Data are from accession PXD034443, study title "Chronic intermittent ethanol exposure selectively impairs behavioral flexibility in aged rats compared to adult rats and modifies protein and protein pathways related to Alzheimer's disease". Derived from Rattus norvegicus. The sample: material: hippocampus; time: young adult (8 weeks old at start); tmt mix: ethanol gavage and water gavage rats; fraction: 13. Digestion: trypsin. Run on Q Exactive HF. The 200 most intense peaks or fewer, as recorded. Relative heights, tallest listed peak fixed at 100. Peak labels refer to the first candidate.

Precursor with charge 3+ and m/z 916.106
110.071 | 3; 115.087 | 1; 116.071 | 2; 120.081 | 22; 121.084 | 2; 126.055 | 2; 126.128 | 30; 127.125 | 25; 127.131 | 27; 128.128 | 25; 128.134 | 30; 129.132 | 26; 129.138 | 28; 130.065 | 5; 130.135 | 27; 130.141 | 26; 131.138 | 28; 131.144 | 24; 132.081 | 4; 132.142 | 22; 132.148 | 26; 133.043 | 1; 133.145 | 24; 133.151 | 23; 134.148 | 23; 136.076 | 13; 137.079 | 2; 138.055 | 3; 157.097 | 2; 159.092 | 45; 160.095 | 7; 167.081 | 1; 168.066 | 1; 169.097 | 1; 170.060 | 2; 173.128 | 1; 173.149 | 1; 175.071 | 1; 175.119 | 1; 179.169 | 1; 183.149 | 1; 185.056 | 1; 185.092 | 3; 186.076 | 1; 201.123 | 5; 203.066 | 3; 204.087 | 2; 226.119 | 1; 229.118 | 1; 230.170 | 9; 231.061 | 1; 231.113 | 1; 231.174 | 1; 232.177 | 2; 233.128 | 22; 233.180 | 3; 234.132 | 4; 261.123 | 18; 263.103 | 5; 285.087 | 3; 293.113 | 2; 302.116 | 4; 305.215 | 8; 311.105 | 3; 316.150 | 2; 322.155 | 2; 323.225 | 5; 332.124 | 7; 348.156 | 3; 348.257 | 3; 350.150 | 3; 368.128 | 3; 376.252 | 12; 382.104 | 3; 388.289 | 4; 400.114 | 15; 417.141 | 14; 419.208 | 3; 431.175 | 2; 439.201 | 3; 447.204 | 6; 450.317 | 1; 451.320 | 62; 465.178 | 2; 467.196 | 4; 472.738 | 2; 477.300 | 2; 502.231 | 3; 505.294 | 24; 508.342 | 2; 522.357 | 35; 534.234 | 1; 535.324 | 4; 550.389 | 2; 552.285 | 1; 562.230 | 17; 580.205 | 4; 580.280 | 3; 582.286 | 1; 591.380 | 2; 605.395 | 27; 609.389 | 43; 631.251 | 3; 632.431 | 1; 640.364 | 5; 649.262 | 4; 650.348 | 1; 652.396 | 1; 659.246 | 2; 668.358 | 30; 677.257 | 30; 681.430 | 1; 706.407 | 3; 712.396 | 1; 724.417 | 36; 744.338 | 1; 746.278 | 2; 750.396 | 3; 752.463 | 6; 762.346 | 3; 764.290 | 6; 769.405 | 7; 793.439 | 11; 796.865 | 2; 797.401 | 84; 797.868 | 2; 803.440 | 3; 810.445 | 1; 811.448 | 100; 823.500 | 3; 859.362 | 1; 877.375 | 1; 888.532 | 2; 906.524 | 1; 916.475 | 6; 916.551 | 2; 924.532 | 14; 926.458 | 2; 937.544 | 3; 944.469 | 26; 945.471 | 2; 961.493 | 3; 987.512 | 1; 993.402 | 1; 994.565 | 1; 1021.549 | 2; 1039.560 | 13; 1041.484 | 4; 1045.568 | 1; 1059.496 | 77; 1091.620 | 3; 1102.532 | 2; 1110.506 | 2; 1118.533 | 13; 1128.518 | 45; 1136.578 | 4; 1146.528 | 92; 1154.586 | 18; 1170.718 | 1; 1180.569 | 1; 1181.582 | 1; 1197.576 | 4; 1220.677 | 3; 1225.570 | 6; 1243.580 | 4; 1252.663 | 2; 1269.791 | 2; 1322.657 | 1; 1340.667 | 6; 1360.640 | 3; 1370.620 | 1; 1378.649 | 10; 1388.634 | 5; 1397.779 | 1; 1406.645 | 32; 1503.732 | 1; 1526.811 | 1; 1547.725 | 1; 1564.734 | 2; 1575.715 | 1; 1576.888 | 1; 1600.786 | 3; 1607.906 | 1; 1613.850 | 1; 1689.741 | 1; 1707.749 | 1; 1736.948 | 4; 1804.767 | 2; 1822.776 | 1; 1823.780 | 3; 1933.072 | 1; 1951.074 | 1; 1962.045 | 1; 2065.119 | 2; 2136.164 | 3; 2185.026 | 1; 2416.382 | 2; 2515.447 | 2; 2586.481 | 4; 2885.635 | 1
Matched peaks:
451.320  y1 +K(+304.21)
522.357  y2 +A
609.389  y3 +S
724.417  y4 +D
811.448  y5 +S
924.532  y6 +I
1039.560  y7 +D
1154.586  y8 +D
1340.667  y9 +W
1503.732  y10 +Y
1600.786  y11 +P
376.252  b1 +(+304.21)-A
505.294  b2 +E
668.358  b3 +Y
797.401  b4 +E
944.469  b5 +F
1059.496  b6 +D
1146.528  b7 +S
1243.580  b8 +P
1406.645  b9 +Y
1707.749  b11 +WD
1822.776  b12 +D
591.380  y3-H2O
706.407  y4-H2O
793.439  y5-H2O
906.524  y6-H2O
1021.549  y7-H2O
1136.578  y8-H2O
1322.657  y9-H2O
650.348  b3-H2O
926.458  b5-H2O
1041.484  b6-H2O
1128.518  b7-H2O
1225.570  b8-H2O
1388.634  b9-H2O
1689.741  b11-H2O
1804.767  b12-H2O
348.257  a1
477.300  a2
640.364  a3
769.405  a4
916.475  a5
1118.533  a7
1378.649  a9
157.097  SP-CO internal
167.081  SP-H2O internal
173.128  IS-CO internal
175.071  DS-CO internal
185.056  DS-H2O internal
185.092  SP internal
201.123  IS internal
203.066  DS internal
229.118  DI internal
231.061  DD internal
233.128  PY-CO internal
261.123  PY internal
263.103  FD internal
293.113  EY internal
302.116  WD internal
316.150  DIS internal
322.155  YW-CO internal
348.156  SPY internal
350.150  YW internal
417.141  WDD internal
431.175  DDIS internal
447.204  PYW internal
465.178  YWD internal
534.234  SPYW internal
562.230  PYWD internal
580.205  YWDD internal
677.257  PYWDD internal
120.081  imm(F)
136.076  imm(Y)
159.092  imm(W)
305.215  cleaved tag
126.128  tag reporter
127.125  tag reporter
127.131  tag reporter
128.128  tag reporter
128.134  tag reporter
129.132  tag reporter
129.138  tag reporter
130.135  tag reporter
130.141  tag reporter
131.138  tag reporter
131.144  tag reporter
132.142  tag reporter
132.148  tag reporter
133.145  tag reporter
133.151  tag reporter
134.148  tag reporter
121.084  imm(F)+i
137.079  imm(Y)+i
160.095  imm(W)+i
234.132  PY-CO internal+i
945.471  b5+i
ID: (+304.21)-AEYEFDSPYWDDISDSAK(+304.21)
Probability: 99%
Modifications: a TMTpro tag on the N-terminus and a TMTpro tag on K18
Chemical formula: C112[13C]14H178N22[15N]4O42
Share of listed intensity explained: 85%
Backbone bonds with an ion: 17 of 17
Observed mass: 2745.296 Da